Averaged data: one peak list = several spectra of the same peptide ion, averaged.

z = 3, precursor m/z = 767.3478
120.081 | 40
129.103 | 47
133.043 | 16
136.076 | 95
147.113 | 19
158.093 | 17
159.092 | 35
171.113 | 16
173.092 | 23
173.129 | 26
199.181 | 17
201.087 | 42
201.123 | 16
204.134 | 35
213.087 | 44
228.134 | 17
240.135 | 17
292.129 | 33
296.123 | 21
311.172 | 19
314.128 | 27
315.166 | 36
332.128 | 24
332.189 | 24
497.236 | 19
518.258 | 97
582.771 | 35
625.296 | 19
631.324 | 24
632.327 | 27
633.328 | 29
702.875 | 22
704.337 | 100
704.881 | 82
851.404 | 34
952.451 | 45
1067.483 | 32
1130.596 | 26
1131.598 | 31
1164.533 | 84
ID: EAMYQQSINAPDTFWGEQGK (confidence 0.99)
Mods: none; Formula: C101H146N26O34S; Share of listed intensity explained: 70%; Backbone bonds with an ion: 11 of 19; Order not fixed by the main ion series: E1-A2, Y4-A10, G16-E17
Assigned peaks: immonium F (120.081) | y1-H2O (129.103) | immonium Y (136.076) | y1 (147.113) | immonium W (159.092) | a2 (173.092) | int. SI-CO (173.129) | b2 (201.087) | int. SI (201.123) | y2 (204.134) | int. PD (213.087) | int. IN (228.134) | int. YQ (292.129) | y3-NH3 (315.166) | b3 (332.128) | y3 (332.189) | y5 (518.258) | y10(2+) (582.771) | y6 (704.337) | y7 (851.404) | y8 (952.451) | y9 (1067.483) | y10 (1164.533)

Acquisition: Sampled organism(s): Escherichia coli. Which fragmentation method? HCD.